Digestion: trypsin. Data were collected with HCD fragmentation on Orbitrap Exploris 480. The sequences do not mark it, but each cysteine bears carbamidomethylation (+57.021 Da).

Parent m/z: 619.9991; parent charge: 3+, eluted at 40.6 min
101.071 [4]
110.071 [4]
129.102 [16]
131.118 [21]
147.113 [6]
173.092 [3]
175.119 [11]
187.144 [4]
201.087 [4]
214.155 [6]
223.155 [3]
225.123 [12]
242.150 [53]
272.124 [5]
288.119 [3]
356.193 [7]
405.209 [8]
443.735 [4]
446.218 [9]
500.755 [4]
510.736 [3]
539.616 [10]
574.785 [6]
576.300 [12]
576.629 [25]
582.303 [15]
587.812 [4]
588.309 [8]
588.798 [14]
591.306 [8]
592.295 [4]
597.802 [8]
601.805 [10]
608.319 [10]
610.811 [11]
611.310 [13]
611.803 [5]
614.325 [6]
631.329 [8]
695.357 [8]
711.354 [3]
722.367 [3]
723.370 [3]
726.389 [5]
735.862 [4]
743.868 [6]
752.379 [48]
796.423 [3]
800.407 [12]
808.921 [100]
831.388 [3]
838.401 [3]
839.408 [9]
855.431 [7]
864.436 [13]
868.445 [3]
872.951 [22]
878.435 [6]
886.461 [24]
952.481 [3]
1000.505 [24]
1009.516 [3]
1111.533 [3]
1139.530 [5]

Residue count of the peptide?
It has 15 residues.

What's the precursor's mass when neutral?
1856.975 Da, i.e. (m/z − 1.00728) × 3.

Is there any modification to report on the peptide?
Nope.

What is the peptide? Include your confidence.
IQINQLKENRTDTER
Confidence in the match: secure, 99%

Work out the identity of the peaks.
- 101.071: imm Q
- 175.119: y1
- 214.155: a2
- 225.123: b2-NH3
- 242.150: b2
- 356.193: internal-QIN
- 405.209: y3
- 446.218: y7^2
- 510.736: y8^2
- 539.616: y13^3
- 574.785: y9^2
- 582.303: y14^3
- 614.325: precursor-NH3^3
- 631.329: y10^2
- 695.357: y11^2
- 743.868: y12-NH3^2
- 752.379: y12^2
- 800.407: y13-NH3^2
- 808.921: y13^2
- 864.436: y14-NH3^2
- 872.951: y14^2